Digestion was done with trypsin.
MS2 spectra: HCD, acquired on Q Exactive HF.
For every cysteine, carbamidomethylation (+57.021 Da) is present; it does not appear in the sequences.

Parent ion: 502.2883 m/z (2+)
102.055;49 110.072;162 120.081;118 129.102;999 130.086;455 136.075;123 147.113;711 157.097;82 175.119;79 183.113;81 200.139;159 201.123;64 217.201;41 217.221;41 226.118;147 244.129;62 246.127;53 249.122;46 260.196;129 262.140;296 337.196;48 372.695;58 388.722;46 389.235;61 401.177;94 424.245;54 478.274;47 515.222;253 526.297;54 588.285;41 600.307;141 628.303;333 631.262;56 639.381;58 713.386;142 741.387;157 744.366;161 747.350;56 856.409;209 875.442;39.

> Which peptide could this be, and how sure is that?
GVAHLHEIK (very high, 99%)

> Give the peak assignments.
129.102,a2
147.113,y1
130.086,y1-17
110.072,immonium H
744.366,b7
200.139,a3
260.196,y2
157.097,b2
389.235,y3
372.695,b7^2
639.381,y5
424.245,y7^2
526.297,y4
102.055,immonium E
478.274,b5
388.722,y6^2

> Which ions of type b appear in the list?
b2, b5 and b7.